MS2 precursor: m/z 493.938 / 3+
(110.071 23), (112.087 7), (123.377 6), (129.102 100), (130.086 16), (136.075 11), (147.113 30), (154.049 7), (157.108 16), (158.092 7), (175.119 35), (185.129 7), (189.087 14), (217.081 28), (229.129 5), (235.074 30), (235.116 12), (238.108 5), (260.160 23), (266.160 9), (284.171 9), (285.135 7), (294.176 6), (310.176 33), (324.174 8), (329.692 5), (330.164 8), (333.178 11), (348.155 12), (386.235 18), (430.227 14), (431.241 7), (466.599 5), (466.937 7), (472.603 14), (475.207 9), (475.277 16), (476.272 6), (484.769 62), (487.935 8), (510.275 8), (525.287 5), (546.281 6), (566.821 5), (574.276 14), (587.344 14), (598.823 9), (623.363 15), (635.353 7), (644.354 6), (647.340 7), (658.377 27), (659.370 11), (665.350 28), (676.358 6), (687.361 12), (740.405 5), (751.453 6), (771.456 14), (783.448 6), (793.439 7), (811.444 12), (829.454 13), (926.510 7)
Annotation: {"y1+": 147.11, "y2+": 284.17, "y3+": 431.24, "y5+": 665.35, "y5++": 333.18, "y6+": 793.44, "b4+": 475.21, "b4++": 238.11, "b5+": 574.28, "b6+": 687.36, "b9++": 525.29, "b10++": 598.82, "y1-H2O+": 129.10, "y1-NH3+": 130.09, "y2-H2O+": 266.16, "b5-CH4SO+": 510.28, "b6-CH4SO+": 623.36, "b7-CH4SO+": 751.45, "a5+": 546.28, "parent-CH4SO+++": 472.60, "parent-H2O+++": 487.94, "parent++": 740.41, "imm H": 110.07, "imm R-NH3": 112.09}
Ranking:
- RNGM(ox)VLKPHFHK (99%)
Modifications: oxidation on M4
Formula: C66H106N22O15S
Calculated monoisotopic mass: 1478.7929 Da
Explained intensity: 40%
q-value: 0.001
From protein: Large ribosomal subunit protein eL13 (RPL13, P26373)
Location: 5-16
Protein's organism: Homo sapiens
Neutral mass: 1478.792 Da
Termini: one end was not made by the enzyme

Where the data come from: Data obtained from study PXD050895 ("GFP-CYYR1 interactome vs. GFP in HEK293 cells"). Sample from Homo sapiens. Sample conditions: strain: HEK293; material: cell lysate; extract: GFP-Trap affinity pull-down. Proteins were subjected to digestion with trypsin. Fragment spectra were generated by HCD and measured on Q Exactive HF-X.